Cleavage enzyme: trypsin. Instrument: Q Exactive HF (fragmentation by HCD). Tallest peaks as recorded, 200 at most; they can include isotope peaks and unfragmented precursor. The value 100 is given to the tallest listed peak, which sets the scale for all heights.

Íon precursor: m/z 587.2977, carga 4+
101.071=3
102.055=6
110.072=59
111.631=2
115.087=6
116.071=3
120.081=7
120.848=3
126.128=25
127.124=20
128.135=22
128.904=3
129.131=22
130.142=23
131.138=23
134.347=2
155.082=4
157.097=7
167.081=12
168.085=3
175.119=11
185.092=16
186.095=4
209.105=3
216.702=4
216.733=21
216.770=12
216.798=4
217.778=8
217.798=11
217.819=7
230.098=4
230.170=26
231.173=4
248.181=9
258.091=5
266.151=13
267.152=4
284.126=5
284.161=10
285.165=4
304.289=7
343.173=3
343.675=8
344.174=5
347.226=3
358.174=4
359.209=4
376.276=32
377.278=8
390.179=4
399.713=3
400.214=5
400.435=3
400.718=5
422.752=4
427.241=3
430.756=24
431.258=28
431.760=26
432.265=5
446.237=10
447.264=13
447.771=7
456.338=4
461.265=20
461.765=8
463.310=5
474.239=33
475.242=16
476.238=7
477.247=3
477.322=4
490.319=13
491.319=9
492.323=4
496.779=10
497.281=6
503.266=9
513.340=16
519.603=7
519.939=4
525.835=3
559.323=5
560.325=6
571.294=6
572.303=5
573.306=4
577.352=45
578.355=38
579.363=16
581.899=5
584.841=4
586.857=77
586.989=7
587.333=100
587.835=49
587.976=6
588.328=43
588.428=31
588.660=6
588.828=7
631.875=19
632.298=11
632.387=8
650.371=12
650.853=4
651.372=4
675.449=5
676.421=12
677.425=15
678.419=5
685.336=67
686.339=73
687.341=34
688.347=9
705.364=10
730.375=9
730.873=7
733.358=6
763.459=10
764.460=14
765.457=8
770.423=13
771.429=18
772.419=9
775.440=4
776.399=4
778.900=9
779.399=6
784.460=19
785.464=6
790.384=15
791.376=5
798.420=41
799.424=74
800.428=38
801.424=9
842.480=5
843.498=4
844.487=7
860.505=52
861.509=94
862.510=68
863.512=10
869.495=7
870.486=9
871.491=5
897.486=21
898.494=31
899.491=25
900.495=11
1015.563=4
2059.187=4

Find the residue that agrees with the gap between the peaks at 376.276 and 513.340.
For a gap of 137.064, the match is histidine (H), with residue mass 137.059.

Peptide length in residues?
The peptide is 16 residues long.

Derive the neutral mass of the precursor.
2345.162 Da, obtained as 4 × (m/z − 1.00728).

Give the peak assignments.
376.276 -> y1 +K(tmt) | 513.340 -> y2 +H | 584.841 -> y7++ | 650.371 -> y8++ +M | 730.375 -> y9++ +C(cam) | 778.900 -> y10++ +P | 519.603 -> y10+++ | 359.209 -> b1 +(tmt)-E | 446.237 -> b2 +S | 503.266 -> b3 +G | 632.298 -> b4 +E | 733.358 -> b5 +T | 790.384 -> b6 +G | 632.387 -> y3-H2O | 798.420 -> y11-H2O++ | 705.364 -> a5 | 102.055 -> imm. E | 110.072 -> imm. H | 230.170 -> tag ion | 126.128 -> reporter ion | 127.124 -> reporter ion | 128.135 -> reporter ion | 129.131 -> reporter ion | 130.142 -> reporter ion | 131.138 -> reporter ion | 231.173 -> tag ion isotope | 377.278 -> y1 isotope | 519.939 -> y10+++ isotope | 730.873 -> y9++ isotope | 779.399 -> y10++ isotope

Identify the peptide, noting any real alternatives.
(tmt)-ESGETGPC(cam)MEYLLHHK(tmt)
P(correct): 99%
Lower-ranked matches: none
Probable co-eluting peptide: (tmt)-EDPNLVPSVSNK(tmt) (3+), giving 474.239 -> b2 | 490.319 -> y2 | 571.294 -> b3 | 577.352 -> y3 | 676.421 -> y4 | 685.336 -> b4 | 860.505 -> y6 | 897.486 -> b6